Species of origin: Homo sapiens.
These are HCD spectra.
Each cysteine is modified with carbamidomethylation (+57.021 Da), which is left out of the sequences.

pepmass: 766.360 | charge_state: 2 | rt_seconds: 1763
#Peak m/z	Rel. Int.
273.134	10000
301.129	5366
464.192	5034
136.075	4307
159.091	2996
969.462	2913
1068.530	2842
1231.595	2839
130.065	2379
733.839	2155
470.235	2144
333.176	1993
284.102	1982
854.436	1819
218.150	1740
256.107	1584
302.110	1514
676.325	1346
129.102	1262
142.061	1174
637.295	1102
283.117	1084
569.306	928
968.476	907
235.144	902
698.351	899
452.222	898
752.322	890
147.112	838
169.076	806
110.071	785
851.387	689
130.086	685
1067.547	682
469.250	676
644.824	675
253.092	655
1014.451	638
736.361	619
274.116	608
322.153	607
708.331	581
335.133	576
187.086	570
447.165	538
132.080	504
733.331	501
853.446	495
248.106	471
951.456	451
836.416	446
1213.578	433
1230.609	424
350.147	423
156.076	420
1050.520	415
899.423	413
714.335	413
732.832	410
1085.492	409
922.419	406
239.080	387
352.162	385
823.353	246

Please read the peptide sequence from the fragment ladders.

Converting the precursor at m/z 766.360 (2+) to neutral mass gives 1530.705 Da.

y series, read from the C-terminus, starting from water plus a proton (19.018):
y1 147.112: +128.094 = K
y2 218.150: +71.038 = A
y3 333.176: +115.026 = tentatively D
y4 470.235: +137.059 = H
y5 569.306: +99.071 = V
y6 698.351: +129.045 = E
y(n) 854.436: +156.085 = tentatively R, or G + V, order unknown
y(n) 969.462: +115.026 = D
y(n) 1068.530: +99.068 = V
y(n) 1231.595: +163.065 = Y
From the last y ion to the whole peptide (MH+): 300.12 = tentatively H + Y, or N + W, order unknown

b series, N-terminal end first, starting from the mass of a proton (1.007):
b2 301.129: +300.122 = tentatively H + Y, or N + W, order unknown
b3 464.192: +163.063 = Y

Partial sequence: <gap 300.122>YVD<gap 156.085>EVH<gap 115.026>AK.

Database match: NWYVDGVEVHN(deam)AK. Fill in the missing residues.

300.122 = NW (calculated 300.122)
156.085 = GV (calculated 156.090)
115.026 = N(deam) (calculated 115.027)
Calculated mass 1530.710 Da; observed 1530.705 Da.

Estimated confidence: 0.99
Ions assigned:
147.112: y1
218.150: y2
333.176: y3
470.235: y4
569.306: y5
698.351: y6
854.436: y8
969.462: y9
1068.530: y10
1231.595: y11
301.129: b2
464.192: b3
129.102: y1-H2O
130.086: y1-NH3
452.222: y4-H2O
951.456: y9-H2O
1050.520: y10-H2O
1213.578: y11-H2O
283.117: b2-H2O
284.102: b2-NH3
447.165: b3-NH3
273.134: a2
253.092: int(HN(deam))
322.153: int(WY-CO)
350.147: int(WY)
352.162: int(VHN(deam))
110.071: immonium H
136.075: immonium Y
159.091: immonium W